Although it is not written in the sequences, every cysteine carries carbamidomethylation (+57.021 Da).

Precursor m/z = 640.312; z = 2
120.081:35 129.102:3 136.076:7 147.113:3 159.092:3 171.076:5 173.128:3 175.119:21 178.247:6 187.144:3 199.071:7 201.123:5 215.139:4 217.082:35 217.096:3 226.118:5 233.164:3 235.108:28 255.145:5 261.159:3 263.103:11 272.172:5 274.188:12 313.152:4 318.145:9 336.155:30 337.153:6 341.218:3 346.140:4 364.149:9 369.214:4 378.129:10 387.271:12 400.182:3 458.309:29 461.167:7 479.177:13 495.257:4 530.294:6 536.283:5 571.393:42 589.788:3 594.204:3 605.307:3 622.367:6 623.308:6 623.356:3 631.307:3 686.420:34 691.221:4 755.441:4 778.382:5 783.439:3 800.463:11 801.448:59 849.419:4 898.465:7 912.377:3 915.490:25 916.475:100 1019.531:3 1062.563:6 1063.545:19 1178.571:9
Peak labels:
175.119: y1
274.188: y2
387.271: y3
458.309: y4
571.393: y5
686.420: y6
801.448: y7
916.475: y8
1063.545: y9
1178.571: y10
589.788: y10(2+)
217.082: b2
364.149: b3
479.177: b4
594.204: b5
783.439: y7-18
898.465: y8-18
199.071: b2-18
346.140: b3-18
461.167: b4-18
691.221: b6-18
336.155: a3
631.307: p-18(2+)
235.108: N[Deamidated]F-28 internal
263.103: N[Deamidated]F internal
378.129: N[Deamidated]FD internal
120.081: imm. F
Peptide call: TN[Deamidated]FDN[Deamidated]DIALVR (confident, 99%)
Modified residues: deamidation on N2 and deamidation on N5; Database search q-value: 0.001; Protein's organism: Homo sapiens; Precursor neutral mass: 1278.609 Da; Order not fixed by the main ion series: none

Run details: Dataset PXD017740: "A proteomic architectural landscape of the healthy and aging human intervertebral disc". The sample derives from Homo sapiens. Sample details: material: intervertebral disc; extract: 4M guanidine hydrochloride extract, tryptic peptides; fraction: high pH reversed-phase fraction 2. Digestion: trypsin. Run on Orbitrap Fusion Lumos, fragmented with HCD.